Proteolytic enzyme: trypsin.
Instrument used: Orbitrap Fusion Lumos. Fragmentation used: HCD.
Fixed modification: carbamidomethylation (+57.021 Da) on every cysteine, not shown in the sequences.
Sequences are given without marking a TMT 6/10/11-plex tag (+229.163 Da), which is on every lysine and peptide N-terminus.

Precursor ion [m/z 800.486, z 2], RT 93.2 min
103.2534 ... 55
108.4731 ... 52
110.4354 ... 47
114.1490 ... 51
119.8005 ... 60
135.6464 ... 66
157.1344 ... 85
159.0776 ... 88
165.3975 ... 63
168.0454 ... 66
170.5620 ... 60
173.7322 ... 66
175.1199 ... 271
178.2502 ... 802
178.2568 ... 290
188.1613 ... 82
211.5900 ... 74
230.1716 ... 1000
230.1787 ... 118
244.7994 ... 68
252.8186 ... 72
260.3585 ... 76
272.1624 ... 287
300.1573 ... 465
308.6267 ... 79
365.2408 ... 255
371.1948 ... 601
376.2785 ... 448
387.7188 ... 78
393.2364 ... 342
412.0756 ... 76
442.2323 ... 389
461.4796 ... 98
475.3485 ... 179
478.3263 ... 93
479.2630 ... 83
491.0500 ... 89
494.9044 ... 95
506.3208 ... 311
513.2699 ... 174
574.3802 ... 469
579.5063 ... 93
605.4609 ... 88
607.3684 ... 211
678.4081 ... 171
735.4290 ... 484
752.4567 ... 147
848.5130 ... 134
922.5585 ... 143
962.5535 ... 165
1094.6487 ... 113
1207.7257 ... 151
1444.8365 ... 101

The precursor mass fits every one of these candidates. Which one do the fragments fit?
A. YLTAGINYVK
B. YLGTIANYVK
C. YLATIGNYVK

Option A: YLTAGINYVK. Matched ions (b and y): 13 for A, 9 for B and 11 for C.

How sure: confident
Fragment annotation:
intact tag: 230.17
a1: 365.24
y1: 376.28
b1: 393.24
y2: 475.35
a2: 478.33
b2: 506.32
b3: 607.37
b4: 678.41
b5: 735.43
y4: 752.46
b6: 848.51
y6: 922.56
b7: 962.55
y8: 1094.65
y9: 1207.73